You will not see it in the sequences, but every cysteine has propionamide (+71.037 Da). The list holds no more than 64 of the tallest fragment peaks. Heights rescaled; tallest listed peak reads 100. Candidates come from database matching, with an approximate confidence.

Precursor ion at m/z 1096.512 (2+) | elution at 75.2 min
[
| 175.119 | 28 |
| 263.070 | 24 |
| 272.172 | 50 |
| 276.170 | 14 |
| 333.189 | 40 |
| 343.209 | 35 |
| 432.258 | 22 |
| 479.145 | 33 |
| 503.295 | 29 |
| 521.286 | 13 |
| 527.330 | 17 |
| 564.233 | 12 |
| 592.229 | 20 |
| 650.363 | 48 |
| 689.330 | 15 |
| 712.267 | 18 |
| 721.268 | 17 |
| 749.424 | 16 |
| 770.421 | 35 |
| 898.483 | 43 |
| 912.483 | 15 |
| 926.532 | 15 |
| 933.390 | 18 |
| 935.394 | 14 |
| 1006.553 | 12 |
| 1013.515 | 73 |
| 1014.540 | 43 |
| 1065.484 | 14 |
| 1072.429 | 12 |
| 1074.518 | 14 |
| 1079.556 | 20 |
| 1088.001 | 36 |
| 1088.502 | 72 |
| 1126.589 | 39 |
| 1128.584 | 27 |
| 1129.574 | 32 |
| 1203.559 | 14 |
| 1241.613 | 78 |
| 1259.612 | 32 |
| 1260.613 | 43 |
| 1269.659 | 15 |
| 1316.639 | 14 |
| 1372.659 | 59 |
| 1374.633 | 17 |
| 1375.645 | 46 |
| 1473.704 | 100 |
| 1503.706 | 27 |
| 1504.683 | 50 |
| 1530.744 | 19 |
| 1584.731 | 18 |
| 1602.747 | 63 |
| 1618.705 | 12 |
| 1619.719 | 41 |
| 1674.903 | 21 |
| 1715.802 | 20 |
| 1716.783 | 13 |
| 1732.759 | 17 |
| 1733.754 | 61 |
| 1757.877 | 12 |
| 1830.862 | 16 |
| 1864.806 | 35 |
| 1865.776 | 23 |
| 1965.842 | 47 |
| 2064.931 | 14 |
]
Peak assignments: 1241.613 [y11-H2O], 1088.502 [p-NH3(2+)+i], 650.363 [y6], 1260.613 [y11+i], 333.189 [y3], 1088.001 [p-NH3(2+)], 1259.612 [y11], 503.295 [y5], 175.119 [y1], 1128.584 [y10], 1503.706 [y13], 432.258 [y4], 933.390 [b8], 1374.633 [y12], 1732.759 [y15], 749.424 [y7], 912.483 [y8], 689.330 [b6], 276.170 [y2], 1618.705 [y14]
Sequences that fit: {"KVTMNDEDMDTYVFAVGTR": 0.99}
Mods: none | Share of listed intensity explained: 32% | Backbone bonds with an ion: 14 of 18 | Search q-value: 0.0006 | Protein's organism: Homo sapiens | Neutral mass: 2191.009 Da | Specificity: one end was not made by the enzyme

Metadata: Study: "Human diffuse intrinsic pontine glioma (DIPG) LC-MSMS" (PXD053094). The analysed material came from Homo sapiens. Recorded for this sample: material: anti-Flag immunoprecipitate from whole-cell lysate; extract: Flag affinity pull-down, SDS-PAGE gel bands. Digestion of the proteins employed trypsin. Data were collected with HCD fragmentation on Q Exactive HF.